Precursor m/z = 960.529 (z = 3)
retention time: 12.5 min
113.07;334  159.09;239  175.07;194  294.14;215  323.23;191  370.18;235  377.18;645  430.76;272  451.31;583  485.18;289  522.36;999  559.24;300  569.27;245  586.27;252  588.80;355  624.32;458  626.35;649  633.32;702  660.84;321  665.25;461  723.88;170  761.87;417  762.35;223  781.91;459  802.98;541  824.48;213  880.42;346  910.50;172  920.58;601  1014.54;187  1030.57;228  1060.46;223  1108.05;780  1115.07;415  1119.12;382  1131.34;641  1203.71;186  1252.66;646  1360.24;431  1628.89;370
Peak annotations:
- y1+, 451.31
- y2+, 522.36
- y6+, 920.58
- y8+, 1203.71
- y20++, 1252.66
- b3+, 626.35
- b8++, 588.80
- b12++, 781.91
- y18-NH3++, 1119.12
- internal PWGEV, 569.27
- imm. W, 159.09
Interpretation: [+304.2071]-ASYVAWGHSTVVNPWGEVLAK[+304.2071]
Confidence: 0.90
Mods: a TMTpro tag on the N-terminus and a TMTpro tag on K21 | Molecular formula: C122[13C]14H205N29[15N]4O35 | Theoretical neutral mass: 2878.5627 Da | Share of listed intensity explained: 34% | Backbone bonds with an ion: 8 of 20 | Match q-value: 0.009 | From protein: Omega-amidase NIT2 (NIT2, Q9NQR4) | Species: Homo sapiens

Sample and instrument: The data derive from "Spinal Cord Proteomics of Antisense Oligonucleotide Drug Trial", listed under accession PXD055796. Derived from Homo sapiens. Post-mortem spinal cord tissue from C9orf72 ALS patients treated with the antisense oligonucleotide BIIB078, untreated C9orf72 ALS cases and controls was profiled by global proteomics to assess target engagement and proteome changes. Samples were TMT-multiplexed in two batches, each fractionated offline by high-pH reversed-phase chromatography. Conditions of this sample: run type: fraction series; material: spinal cord tissue; extract: high-pH reversed-phase peptide fraction; fraction: 25. Protease for the digest: trypsin. Recorded with HCD fragmentation (instrument: Orbitrap Astral).